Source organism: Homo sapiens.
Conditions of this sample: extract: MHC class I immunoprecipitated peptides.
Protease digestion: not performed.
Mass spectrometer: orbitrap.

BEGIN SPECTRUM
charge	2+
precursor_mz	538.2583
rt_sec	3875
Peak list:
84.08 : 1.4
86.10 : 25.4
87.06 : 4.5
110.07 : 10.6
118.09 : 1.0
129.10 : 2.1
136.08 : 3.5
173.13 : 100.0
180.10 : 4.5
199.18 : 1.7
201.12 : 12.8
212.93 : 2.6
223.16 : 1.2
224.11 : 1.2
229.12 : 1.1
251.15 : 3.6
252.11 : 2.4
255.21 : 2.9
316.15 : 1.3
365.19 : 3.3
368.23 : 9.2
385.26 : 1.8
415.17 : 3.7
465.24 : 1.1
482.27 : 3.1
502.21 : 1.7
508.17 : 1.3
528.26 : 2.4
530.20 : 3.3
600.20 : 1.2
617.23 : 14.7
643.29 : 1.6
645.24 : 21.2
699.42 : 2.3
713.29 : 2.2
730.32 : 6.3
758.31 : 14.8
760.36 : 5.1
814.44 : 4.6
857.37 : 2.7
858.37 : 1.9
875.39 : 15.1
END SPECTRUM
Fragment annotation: 118.09 is y1 +V, 368.23 is y3 +HL, 482.27 is y4 +N, 760.36 is y6 +DY, 875.39 is y7 +D, 201.12 is b2 +SL, 316.15 is b3 +D, 465.24 is y4-NH3, 857.37 is y7-H2O, 858.37 is y7-NH3, 173.13 is a2, 223.16 is int. HL-CO, 224.11 is int. NH-CO, 229.12 is int. LD, 251.15 is int. HL, 252.11 is int. NH, 365.19 is int. NHL, 415.17 is int. YNH, 508.17 is int. DDYN, 528.26 is int. YNHL, 530.20 is int. DYNH, 86.10 is Imm-L/I, 87.06 is Imm-N, 110.07 is Imm-H, 136.08 is Imm-Y
Best hit: SLDDYNHLV - 99%
Modified residues: none; Chemical formula: C47H70N12O17; Calculated monoisotopic mass: 1074.4982 Da; Intensity explained: 72%; Backbone bonds with an ion: 5 of 8; Protein match: L-dopachrome tautomerase (DCT, P40126); Species: Homo sapiens